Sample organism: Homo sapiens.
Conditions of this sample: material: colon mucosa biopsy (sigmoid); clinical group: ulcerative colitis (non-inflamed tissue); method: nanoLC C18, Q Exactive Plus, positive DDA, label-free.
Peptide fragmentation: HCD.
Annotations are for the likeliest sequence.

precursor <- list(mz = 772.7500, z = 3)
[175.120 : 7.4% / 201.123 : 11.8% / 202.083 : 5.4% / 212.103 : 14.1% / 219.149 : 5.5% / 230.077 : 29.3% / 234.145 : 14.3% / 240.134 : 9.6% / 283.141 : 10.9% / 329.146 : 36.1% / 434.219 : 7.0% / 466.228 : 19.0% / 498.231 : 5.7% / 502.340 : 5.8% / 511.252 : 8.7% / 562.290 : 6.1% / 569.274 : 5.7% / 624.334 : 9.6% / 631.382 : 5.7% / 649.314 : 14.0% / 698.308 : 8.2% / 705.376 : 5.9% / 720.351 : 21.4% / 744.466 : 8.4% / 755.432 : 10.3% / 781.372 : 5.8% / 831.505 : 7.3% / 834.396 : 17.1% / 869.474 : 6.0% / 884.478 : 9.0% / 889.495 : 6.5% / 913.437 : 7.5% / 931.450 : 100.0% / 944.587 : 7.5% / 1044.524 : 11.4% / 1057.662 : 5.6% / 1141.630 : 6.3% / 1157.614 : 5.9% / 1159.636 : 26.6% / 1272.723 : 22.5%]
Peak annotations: 234.145 [y2] | 562.290 [y5] | 649.314 [y6] | 720.351 [y7] | 834.396 [y8] | 931.450 [y9] | 466.228 [y9^2+] | 1044.524 [y10] | 1157.614 [y11] | 230.077 [b2] | 329.146 [b3] | 755.432 [b7] | 884.478 [b8] | 1159.636 [b10] | 1272.723 [b11] | 913.437 [y9-H2O] | 511.252 [b5-H2O] | 624.334 [b6-H2O] | 1141.630 [b10-H2O] | 869.474 [b16-NH3^2+] | 202.083 [a2] | 201.123 [int LS] | 212.103 [int PN] | 283.141 [int PNA] | 498.231 [int PNASQ] | 502.340 [int KFLI]
Suggested sequence: NDVLSLLEKFLIPNASQAESK, probability 99%
PTMs: none
Molecular formula: C103H170N26O34
Bonds covered: 12 of 20
Species: Homo sapiens